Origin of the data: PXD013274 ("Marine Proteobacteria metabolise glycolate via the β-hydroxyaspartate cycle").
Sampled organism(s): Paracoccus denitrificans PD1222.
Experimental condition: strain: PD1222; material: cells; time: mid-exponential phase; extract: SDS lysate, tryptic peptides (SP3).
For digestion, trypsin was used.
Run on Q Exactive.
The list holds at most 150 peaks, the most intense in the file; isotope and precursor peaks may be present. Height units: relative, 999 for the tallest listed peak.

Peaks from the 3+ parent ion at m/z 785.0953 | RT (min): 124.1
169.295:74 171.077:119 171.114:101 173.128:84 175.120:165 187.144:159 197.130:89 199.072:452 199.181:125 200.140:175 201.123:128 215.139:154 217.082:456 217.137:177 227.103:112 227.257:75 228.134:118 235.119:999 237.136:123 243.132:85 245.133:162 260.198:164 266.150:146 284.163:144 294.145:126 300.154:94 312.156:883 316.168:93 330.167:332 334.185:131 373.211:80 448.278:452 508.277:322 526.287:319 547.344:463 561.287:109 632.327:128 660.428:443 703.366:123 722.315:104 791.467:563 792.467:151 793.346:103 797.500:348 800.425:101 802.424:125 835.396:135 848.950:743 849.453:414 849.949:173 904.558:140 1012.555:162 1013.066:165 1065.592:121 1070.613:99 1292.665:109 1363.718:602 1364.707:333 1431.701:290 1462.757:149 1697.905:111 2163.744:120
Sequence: ESILTLPHVADSDALMLVSTIK
Conf.: near certain
Modifications: none
Theoretical neutral mass: 2352.2610 Da
Precursor mass error: +1.3 ppm
Intensity explained: 73%
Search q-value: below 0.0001
Source protein: Transcriptional regulator, AsnC family (Pden_1759, A1B2W2)
Residues: 123-144
Measured neutral mass: 2352.264 Da
Order taken from the database: E1-S2, L4-L6, D11-S12, D13-A14, S19-T20, I21-K22
Peak assignments:
- 171.114: internal VA
- 173.128: internal SI-CO
- 187.144: internal LT-CO
- 197.130: internal LT-H2O
- 199.072: b(2)-H2O
- 201.123: internal SI
- 215.139: internal LT
- 217.082: b(2)
- 217.137: internal LM-CO
- 235.119: internal PH
- 237.136: internal HV
- 245.133: internal LM
- 260.198: y(2)
- 300.154: internal DAL
- 312.156: b(3)-H2O
- 316.168: internal ALM
- 330.167: b(3)
- 334.185: internal PHV
- 448.278: y(4)
- 526.287: b(5)-H2O
- 547.344: y(5)
- 632.327: b(12)++
- 660.428: y(6)
- 791.467: y(7)
- 792.467: y(7) iso1
- 800.425: y(15)++
- 848.950: y(16)++
- 849.453: y(16)++ iso1
- 849.949: y(16)++ iso2
- 904.558: y(8)
- 1012.555: y(19)++
- 1292.665: y(12)
- 1363.718: y(13)
- 1431.701: b(14)-H2O
- 1462.757: y(14)